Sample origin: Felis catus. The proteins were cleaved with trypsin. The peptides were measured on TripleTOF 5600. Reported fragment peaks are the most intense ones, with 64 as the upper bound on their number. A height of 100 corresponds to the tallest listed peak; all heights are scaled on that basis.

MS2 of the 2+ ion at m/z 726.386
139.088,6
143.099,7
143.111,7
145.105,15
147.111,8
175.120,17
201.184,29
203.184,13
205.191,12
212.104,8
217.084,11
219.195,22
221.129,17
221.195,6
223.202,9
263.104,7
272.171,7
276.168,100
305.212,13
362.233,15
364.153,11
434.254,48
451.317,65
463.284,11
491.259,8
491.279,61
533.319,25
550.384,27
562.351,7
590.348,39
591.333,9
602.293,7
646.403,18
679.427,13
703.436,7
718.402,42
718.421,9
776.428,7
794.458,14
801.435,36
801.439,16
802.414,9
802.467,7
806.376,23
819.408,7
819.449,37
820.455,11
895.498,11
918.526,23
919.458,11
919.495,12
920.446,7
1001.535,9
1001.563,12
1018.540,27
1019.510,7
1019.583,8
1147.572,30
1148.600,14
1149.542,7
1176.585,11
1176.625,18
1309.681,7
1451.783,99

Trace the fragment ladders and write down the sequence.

Since the precursor at m/z 726.386 has charge 2+, its neutral mass is 1450.757 Da.

y series, read from the C-terminus, beginning at water plus a proton (19.018):
y1 175.120: +156.102 = R
y2 276.168: +101.048 = T
y? 602.293: +326.125 = tentatively Y + Y
y? 806.376: +204.083 = a gap that could be F + G
y? 919.458: +113.082 = L/I
y? 1018.540: +99.082 = V
End of the y ladder to MH+: 433.22 = E with the terminal +304.21

b-ion ladder, read starting at the N-terminus, from a single proton (1.007):
b1 434.254: +433.247 = E with the terminal +304.21
b2 533.319: +99.065 = V
b3 646.403: +113.084 = L/I
b4 703.436: +57.033 = G
b? 1176.625: +473.189 = an open gap
The whole peptide (MH+ - H2O) lies 257.13 above the last b ion, matching a gap that could be A + W, or R + T

Joining the ladders at b 703.436 and y 602.293: 147.04 = F

These singly charged ions give only part of the sequence: [+304.2054]-EVLGF(326.125 Da)TR. Each L may be isoleucine.

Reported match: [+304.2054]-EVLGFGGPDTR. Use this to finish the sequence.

326.125 = GGPD (calculated 326.123)
Its calculated mass is 1450.772 Da, and the precursor gives 1450.757.

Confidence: 0.90
Interpreted peaks: {"175.120": "y1", "212.104": "internal-GGP", "276.168": "y2", "305.212": "tag ion", "434.254": "b1", "533.319": "b2", "602.293": "y6", "646.403": "b3", "703.436": "b4", "806.376": "y8", "919.458": "y9", "1018.540": "y10", "1176.625": "b9", "1451.783": "precursor"}
Probably co-isolated: [+304.2054]-GEVQTVTFDTDEVK[+304.2054] [z=3] - y1 451.317, b2 491.279, b3 590.348, y3 679.427, b4 718.402, y4 794.458, b5 819.449, b6 918.526